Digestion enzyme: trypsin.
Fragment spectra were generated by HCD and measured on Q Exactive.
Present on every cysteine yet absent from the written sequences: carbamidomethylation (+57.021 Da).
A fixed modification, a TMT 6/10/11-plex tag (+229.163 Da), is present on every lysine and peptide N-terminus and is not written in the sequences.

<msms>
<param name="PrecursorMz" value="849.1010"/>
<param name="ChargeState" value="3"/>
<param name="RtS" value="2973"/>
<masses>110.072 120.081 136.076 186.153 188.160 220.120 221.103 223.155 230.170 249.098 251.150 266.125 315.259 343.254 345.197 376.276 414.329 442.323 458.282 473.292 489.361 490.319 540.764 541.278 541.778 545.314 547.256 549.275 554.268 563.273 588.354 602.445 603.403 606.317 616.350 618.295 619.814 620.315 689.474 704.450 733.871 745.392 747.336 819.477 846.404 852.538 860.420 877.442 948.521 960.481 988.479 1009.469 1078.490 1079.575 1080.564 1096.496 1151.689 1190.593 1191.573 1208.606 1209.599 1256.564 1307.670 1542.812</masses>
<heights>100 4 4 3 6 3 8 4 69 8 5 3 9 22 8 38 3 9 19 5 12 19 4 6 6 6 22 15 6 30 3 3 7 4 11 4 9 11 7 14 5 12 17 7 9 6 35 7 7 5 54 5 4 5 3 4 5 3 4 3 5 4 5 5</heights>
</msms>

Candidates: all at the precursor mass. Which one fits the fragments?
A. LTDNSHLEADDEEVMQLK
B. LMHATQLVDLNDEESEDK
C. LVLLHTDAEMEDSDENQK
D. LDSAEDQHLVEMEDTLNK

D, that is, LDSAEDQHLVEMEDTLNK.

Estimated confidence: 0.99
Assigned peaks: {"110.072": "immonium H", "230.170": "whole tag", "988.479": "b7", "376.276": "y1", "860.420": "b6", "563.273": "b8^2+", "343.254": "b1", "458.282": "b2", "490.319": "y2", "704.450": "y4", "745.392": "b5", "616.350": "b4", "620.315": "b9^2+ iso1", "315.259": "a1", "619.814": "b9^2+", "819.477": "y5", "603.403": "y3", "948.521": "y6", "545.314": "b3", "554.268": "b8-18^2+", "733.871": "b11^2+", "1307.670": "y9", "251.150": "int HL", "1209.599": "y8 iso1", "473.292": "y2-17", "960.481": "a7", "223.155": "int HL-28", "1191.573": "y8-17", "588.354": "a4", "1208.606": "y8", "266.125": "int QH", "1190.593": "y8-18"}